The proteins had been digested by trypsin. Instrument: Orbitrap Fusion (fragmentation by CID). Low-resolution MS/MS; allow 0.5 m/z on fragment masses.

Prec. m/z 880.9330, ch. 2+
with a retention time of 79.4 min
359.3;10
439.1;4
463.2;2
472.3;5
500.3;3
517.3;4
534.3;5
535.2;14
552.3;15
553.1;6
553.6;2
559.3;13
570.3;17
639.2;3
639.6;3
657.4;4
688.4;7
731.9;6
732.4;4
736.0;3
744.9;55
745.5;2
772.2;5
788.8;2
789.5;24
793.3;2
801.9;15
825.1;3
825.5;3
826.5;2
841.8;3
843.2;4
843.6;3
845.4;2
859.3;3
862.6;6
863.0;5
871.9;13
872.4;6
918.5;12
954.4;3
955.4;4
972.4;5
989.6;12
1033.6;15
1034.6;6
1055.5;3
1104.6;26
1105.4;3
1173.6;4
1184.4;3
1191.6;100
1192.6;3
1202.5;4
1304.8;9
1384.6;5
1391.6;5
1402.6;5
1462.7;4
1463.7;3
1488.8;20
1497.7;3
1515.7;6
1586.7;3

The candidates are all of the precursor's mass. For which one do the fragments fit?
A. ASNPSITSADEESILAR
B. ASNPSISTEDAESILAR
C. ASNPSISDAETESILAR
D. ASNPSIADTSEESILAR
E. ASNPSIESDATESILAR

Candidate C, ASNPSISDAETESILAR.

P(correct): 0.99
Annotation:
m/z 1191.6: y(11)
m/z 744.9: y(14)++
m/z 1104.6: y(10)
m/z 789.5: y(7)
m/z 1488.8: y(14)
m/z 570.3: b(6)
m/z 552.3: b(6)-H2O
m/z 801.9: y(15)++
m/z 871.9: p-H2O++
m/z 559.3: y(5)
m/z 918.5: y(8)
m/z 989.6: y(9)
m/z 359.3: y(3)
m/z 1304.8: y(12)
m/z 688.4: y(6)
m/z 553.1: b(6)-H2O iso1
m/z 1515.7: b(15)
m/z 972.4: b(10)
m/z 772.2: b(8)
m/z 472.3: y(4)
m/z 1384.6: b(14)-H2O
m/z 1402.6: b(14)
m/z 657.4: b(7)
m/z 439.1: b(5)-H2O
m/z 1173.6: y(11)-H2O
m/z 1202.5: b(12)
m/z 955.4: b(10)-NH3
m/z 1105.4: y(10) iso1
m/z 1586.7: b(16)
m/z 1192.6: y(11) iso1
m/z 843.6: b(9)
m/z 954.4: b(10)-H2O
m/z 1055.5: b(11)-H2O
m/z 825.5: b(9)-H2O
m/z 1497.7: b(15)-H2O